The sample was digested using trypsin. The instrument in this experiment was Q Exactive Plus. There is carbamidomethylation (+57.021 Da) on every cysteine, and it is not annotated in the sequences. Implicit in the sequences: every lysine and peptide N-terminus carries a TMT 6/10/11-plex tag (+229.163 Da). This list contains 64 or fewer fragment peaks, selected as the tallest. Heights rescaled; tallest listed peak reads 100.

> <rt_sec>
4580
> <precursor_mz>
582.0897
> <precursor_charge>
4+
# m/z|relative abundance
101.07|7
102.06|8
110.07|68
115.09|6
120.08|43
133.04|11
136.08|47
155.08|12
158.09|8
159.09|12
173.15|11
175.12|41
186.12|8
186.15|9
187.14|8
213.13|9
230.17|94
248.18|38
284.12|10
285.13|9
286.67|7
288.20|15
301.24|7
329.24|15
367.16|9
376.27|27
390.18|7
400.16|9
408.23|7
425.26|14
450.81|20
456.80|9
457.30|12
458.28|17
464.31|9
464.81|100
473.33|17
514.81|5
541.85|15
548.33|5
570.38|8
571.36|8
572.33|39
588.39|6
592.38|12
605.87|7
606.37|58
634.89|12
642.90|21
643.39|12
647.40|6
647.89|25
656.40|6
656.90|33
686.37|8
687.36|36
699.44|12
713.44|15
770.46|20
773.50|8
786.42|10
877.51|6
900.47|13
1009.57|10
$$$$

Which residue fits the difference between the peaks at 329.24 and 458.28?
Taking the difference yields 129.04, in agreement with glutamate (E), residue mass 129.04.

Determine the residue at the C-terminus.
Arginine (R)

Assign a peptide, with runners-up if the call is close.
VELKPGETLNVN(deam)FHLR [high, 99%]

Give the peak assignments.
464.81 is b4++, 230.17 is whole tag, 110.07 is immonium H, 606.37 is b7++, 120.08 is immonium F, 175.12 is y1, 572.33 is y4, 687.36 is y5, 656.90 is b8++, 647.89 is b8-H2O++, 770.46 is b10++, 458.28 is b2, 541.85 is b6++, 329.24 is b1, 713.44 is b9++, 288.20 is y2, 425.26 is y3, 900.47 is y7, 155.08 is internal PG, 284.12 is internal PGE, 786.42 is y6, 400.16 is internal N(deam)FH, 285.13 is internal FH, 213.13 is y3++, 158.09 is y1-NH3, 102.06 is immonium E, 408.23 is y3-NH3, 286.67 is y4++, 301.24 is a1, 877.51 is b12++